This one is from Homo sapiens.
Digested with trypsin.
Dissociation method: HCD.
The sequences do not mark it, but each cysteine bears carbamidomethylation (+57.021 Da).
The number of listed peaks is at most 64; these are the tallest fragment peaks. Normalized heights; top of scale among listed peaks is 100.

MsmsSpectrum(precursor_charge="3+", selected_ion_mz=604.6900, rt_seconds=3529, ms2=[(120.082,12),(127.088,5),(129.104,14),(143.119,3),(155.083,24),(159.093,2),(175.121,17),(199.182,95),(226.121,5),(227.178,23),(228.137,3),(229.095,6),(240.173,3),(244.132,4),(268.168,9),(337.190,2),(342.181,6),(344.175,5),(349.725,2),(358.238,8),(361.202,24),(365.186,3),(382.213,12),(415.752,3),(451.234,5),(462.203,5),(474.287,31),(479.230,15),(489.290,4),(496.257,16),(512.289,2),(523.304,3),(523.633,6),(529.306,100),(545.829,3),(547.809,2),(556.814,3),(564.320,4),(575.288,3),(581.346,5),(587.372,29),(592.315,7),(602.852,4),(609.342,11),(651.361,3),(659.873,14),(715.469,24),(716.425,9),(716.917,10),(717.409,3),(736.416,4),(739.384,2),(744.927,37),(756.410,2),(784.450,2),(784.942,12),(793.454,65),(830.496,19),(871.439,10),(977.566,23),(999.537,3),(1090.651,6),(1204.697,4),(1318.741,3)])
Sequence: LIPGLNNLFDKLIWR (prob. 99%)
Modifications: none | Chemical formula: C87H138N22O20 | Theoretical neutral mass: 1811.0458 Da | Mass error: +1.3 ppm | Bonds covered: 12 of 14 | Organism: Homo sapiens | Measured neutral mass: 1811.048 Da | Order not shown by the fragments: G4-L5
Explained peaks: y_1 +R (175.121); y_2 +W (361.202); y_3 +I (474.287); y_4 +L (587.372); y_5 +K (715.469); y_5^2 (358.238); y_6 +D (830.496); y_6^2 (415.752); y_7 +F (977.566); y_7^2 (489.290); y_8 +L (1090.651); y_8^2 (545.829); y_9 +N (1204.697); y_9^2 (602.852); y_10 +N (1318.741); y_10^2 (659.873); y_12^2 +GL (744.927); y_13^2 +P (793.454); y_13^3 (529.306); b_2 +LI (227.178); y_2-NH3 (344.175); y_5-NH3^2 (349.725); y_10-NH3^2 (651.361); y_12-NH3^2 (736.416); y_13-H2O^2 (784.450); y_13-NH3^2 (784.942); a_2 (199.182); internal-PG-CO (127.088); internal-PG (155.083); internal-LN (228.137); internal-NN (229.095); internal-DK (244.132); internal-IPG (268.168); internal-LNN (342.181); internal-PGLN (382.213); internal-PGLNN (496.257); internal-PGLNNL (609.342); F immonium (120.082); W immonium (159.093)